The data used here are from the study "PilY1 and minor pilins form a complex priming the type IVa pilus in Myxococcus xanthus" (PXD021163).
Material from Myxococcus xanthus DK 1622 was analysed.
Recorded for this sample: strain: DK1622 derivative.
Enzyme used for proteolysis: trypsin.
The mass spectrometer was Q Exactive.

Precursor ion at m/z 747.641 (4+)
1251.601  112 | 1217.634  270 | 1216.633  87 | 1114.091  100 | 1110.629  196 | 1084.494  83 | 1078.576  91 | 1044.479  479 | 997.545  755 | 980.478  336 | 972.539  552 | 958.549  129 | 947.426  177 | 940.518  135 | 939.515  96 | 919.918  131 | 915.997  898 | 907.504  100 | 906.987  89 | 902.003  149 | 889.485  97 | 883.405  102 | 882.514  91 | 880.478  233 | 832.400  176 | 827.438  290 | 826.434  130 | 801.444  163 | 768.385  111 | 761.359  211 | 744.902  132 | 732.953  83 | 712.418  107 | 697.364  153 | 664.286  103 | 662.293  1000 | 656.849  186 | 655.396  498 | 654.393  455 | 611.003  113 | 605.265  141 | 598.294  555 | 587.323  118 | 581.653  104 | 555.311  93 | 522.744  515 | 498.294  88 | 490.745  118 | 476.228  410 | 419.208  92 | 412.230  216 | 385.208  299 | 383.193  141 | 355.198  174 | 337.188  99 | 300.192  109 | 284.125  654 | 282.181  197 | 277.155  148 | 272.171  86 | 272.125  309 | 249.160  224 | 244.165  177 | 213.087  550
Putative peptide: ISVVGADKHPLYHALTGAIPDAVGEGPM[Oxidation]R 0.99
Modifications: oxidation on M28
Intensity explained: 61%
Interpreted peaks:
| m/z | ion |
|---|---|
| 419.208 | y3 |
| 476.228 | y4 |
| 605.265 | y5 |
| 662.293 | y6 |
| 761.359 | y7 |
| 832.400 | y8 |
| 947.426 | y9 |
| 1044.479 | y10 |
| 522.744 | y10++ |
| 300.192 | b3 |
| 907.504 | b9 |
| 744.902 | b14++ |
| 801.444 | b15++ |
| 880.478 | b17++ |
| 587.323 | b17+++ |
| 915.997 | b18++ |
| 611.003 | b18+++ |
| 972.539 | b19++ |
| 1078.576 | b21++ |
| 1114.091 | b22++ |
| 412.230 | y4-CH4SO |
| 598.294 | y6-CH4SO |
| 697.364 | y7-CH4SO |
| 980.478 | y10-CH4SO |
| 490.745 | y10-CH4SO++ |
| 282.181 | b3-H2O |
| 906.987 | b18-H2O++ |
| 213.087 | int. PD |
| 249.160 | int. LY-CO |
| 277.155 | int. LY |
| 284.125 | int. PDA |
| 383.193 | int. PDAV |